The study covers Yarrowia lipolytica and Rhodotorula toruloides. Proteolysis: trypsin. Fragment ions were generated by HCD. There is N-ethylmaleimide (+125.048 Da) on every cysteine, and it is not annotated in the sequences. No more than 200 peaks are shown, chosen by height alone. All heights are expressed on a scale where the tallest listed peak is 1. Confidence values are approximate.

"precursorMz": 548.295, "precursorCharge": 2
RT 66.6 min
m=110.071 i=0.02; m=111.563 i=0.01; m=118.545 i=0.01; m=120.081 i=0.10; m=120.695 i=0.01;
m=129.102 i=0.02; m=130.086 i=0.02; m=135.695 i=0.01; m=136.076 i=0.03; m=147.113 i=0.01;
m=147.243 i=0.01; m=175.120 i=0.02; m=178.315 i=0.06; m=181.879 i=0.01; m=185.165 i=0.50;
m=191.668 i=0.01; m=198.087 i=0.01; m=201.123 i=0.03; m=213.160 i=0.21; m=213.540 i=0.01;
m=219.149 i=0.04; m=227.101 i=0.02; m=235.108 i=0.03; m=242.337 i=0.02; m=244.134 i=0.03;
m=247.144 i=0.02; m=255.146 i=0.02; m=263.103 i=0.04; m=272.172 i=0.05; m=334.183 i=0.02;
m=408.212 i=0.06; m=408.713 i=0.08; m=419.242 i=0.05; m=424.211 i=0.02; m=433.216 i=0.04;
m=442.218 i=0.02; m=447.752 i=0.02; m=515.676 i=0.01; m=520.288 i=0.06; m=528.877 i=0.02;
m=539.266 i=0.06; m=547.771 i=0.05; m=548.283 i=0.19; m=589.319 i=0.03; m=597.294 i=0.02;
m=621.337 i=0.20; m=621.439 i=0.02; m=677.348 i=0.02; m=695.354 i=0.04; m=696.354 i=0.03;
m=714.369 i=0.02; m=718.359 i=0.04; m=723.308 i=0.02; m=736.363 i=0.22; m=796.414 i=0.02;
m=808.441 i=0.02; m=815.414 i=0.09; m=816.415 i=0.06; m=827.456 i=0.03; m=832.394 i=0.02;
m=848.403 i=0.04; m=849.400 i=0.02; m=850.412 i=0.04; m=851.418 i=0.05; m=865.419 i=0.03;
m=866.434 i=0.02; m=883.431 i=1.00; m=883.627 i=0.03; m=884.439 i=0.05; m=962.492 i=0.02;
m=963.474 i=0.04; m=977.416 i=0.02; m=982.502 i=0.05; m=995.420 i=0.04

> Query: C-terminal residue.
R (arginine).

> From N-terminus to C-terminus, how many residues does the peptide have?
The peptide is 9 residues long.

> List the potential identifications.
LVFDTTFPR
Confidence: 99%
Could also be: n/a

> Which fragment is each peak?
883.431 -> y7; 185.165 -> a2; 736.363 -> y6; 213.160 -> b2; 621.337 -> y5; 120.081 -> imm. F; 520.288 -> y4; 982.502 -> y8; 884.439 -> y7 iso1; 419.242 -> y3; 272.172 -> y2; 718.359 -> y6-H2O; 219.149 -> int(VF-CO); 263.103 -> int(FD); 433.216 -> y7-H2O++; 865.419 -> y7-H2O; 235.108 -> int(FD-CO); 677.348 -> b6; 442.218 -> y7++; 247.144 -> int(VF); 255.146 -> y2-NH3; 175.120 -> y1

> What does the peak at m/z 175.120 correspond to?
m/z 175.120: y1, the last residue (R), charge 1+.

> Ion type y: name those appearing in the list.
y1, y2, y3, y4, y5, y6, y7 and y8.

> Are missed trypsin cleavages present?
No, none.

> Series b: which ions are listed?
b2 and b6.